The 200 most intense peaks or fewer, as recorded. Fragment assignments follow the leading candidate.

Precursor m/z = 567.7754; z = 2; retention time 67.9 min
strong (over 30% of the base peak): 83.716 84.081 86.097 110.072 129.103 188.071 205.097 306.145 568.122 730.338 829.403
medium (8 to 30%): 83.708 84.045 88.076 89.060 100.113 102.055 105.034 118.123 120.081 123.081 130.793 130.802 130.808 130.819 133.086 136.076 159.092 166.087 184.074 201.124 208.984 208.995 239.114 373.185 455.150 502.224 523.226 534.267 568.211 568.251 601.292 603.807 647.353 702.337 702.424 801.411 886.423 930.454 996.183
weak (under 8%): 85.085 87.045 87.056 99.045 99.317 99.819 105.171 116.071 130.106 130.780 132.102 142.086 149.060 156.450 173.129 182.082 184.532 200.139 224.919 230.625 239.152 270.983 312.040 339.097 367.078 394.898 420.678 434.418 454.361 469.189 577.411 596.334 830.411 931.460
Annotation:
  205.097 y1
  306.145 y2
  373.185 b3
  502.224 b4
  601.292 b5
  730.338 b6
  829.403 b7
  930.454 b8
  702.337 a6
  801.411 a7
  84.045 imm(E-H2O)
  102.055 imm(E)
  159.092 imm(W)
  830.411 b7 isotope
  931.460 b8 isotope
Candidate: RTDEVEVTW, probability 0.99
Monoisotopic mass: 1133.5353 Da; Share of listed intensity explained: 27%; Bonds covered: 6 of 8; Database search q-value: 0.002; Precursor neutral mass: 1133.536 Da

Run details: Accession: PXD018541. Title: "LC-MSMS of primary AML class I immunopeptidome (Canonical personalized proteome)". Organism(s): Homo sapiens. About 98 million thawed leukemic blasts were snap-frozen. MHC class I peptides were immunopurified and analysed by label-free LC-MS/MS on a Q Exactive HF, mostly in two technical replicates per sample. Sample conditions: material: leukemic blasts; clinical group: acute myeloid leukemia; extract: MHC class I peptides. Was there a digestion step? No, the peptides were measured without protease treatment. For these measurements the instrument was Q Exactive HF.